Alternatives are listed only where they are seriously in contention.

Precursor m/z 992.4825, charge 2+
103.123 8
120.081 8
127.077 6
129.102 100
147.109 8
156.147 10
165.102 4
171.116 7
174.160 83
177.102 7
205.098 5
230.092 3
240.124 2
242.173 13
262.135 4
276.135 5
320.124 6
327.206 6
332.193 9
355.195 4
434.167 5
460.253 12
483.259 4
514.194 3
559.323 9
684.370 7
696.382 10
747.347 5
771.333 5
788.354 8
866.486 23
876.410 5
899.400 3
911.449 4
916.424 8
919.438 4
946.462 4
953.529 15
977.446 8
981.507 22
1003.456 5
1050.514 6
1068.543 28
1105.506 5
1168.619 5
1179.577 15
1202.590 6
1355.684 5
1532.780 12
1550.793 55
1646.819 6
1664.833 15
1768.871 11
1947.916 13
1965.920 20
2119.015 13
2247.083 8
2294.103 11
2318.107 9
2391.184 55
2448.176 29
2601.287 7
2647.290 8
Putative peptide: GFDNPSGLQSN[Deamidated]GLHVQGQK
Chance of being right: 0.99
Theoretical neutral mass: 1982.9446 Da; Precursor error: +2.9 ppm; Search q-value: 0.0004; Residues whose order the peaks leave open: G1-F2, P5-L8, G12-L13, G17-Q18
Annotated peaks: 332.193 y3+; 460.253 y4+; 559.323 y5+; 696.382 y6+; 866.486 y8+; 981.507 y9+; 1068.543 y10+; 1550.793 y15+; 1664.833 y16+; 205.098 b2+; 320.124 b3+; 434.167 b4+; 788.354 b8+; 916.424 b9+; 1003.456 b10+; 919.438 b18++; 129.102 y1-H2O+; 1179.577 y11-NH3+; 1532.780 y15-H2O+; 1646.819 y16-H2O+; 514.194 b5-NH3+; 771.333 b8-NH3+; 899.400 b9-NH3+; 177.102 a2+; 483.259 int(PSGLQ); 120.081 Imm-F

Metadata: The proteins had been digested by trypsin.